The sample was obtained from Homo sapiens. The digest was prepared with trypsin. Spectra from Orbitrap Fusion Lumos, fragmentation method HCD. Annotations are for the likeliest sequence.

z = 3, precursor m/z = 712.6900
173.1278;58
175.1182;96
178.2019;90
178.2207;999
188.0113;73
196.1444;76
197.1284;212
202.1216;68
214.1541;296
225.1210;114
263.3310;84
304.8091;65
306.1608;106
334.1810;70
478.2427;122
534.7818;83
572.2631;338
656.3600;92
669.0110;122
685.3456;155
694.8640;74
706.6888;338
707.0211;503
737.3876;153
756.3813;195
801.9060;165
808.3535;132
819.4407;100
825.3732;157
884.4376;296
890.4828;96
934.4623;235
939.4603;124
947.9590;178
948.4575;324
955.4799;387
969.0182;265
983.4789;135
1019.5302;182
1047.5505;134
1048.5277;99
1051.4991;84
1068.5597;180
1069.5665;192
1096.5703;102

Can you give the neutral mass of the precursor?
With 1.00728 as the proton mass, (m/z − 1.00728) × 3 = 2135.048 Da.

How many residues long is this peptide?
Residues: 16.

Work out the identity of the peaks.
- 707.0211: p-NH3 3+
- 955.4799: y8
- 706.6888: p-H2O 3+
- 572.2631: y4
- 948.4575: y14 2+ isotope
- 214.1541: a2
- 884.4376: y7
- 756.3813: y6
- 1069.5665: y9 isotope
- 1068.5597: y9
- 947.9590: y14 2+
- 801.9060: y12 2+
- 685.3456: y5
- 737.3876: y11 2+
- 808.3535: b6-H2O
- 939.4603: y14-NH3 2+
- 478.2427: y8 2+
- 225.1210: b2-NH3
- 306.1608: y2
- 175.1182: y1
- 534.7818: y9 2+

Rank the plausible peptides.
1. QIEYEYK(+114.04)LAQALHEMR - 99%

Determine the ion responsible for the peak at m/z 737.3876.
The m/z 737.3876 peak is y11 2+, meaning the last 11 residues (YKLAQALHEMR), charge 2+.